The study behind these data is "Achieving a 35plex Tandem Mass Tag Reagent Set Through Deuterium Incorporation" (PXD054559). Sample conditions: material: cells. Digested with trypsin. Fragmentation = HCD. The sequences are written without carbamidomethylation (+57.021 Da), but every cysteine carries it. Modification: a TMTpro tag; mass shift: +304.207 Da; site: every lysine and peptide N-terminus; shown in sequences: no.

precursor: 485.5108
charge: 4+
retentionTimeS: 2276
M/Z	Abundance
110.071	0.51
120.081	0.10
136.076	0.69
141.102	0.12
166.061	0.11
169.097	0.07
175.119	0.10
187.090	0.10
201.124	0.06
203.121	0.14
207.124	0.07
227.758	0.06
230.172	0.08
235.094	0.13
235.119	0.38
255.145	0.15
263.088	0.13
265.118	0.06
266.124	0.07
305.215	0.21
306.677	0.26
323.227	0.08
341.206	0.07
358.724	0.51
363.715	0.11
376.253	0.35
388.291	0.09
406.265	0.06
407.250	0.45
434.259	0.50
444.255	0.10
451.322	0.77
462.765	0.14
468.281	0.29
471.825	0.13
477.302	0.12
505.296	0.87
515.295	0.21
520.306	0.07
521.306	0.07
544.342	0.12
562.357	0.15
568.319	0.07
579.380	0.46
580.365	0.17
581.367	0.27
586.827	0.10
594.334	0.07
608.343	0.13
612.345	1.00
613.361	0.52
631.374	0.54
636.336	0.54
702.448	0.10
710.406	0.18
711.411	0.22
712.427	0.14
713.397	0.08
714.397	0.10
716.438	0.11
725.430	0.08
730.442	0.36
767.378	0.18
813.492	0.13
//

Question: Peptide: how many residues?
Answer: 11 residues long.

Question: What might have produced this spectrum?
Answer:
  EAMMMVEPHQK - confident, 99%

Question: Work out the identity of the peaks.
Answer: {"110.071": "imm(H)", "207.124": "PH-CO internal", "235.094": "MM-CO internal", "235.119": "PH internal", "263.088": "MM internal", "266.124": "HQ internal", "305.215": "cleaved tag", "358.724": "y3++", "406.265": "a1+", "407.250": "y4++", "434.259": "b1+", "451.322": "y1+", "462.765": "y5-H2O++", "477.302": "a2+", "505.296": "b2+", "521.306": "y6++", "562.357": "y2-NH3+", "579.380": "y2+", "586.827": "y7++", "608.343": "a3+", "636.336": "b3+", "716.438": "y3+", "767.378": "b4+", "813.492": "y4+"}

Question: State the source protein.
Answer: Lysine-specific demethylase 3B (KDM3B, Q7LBC6), residues 1007 to 1017.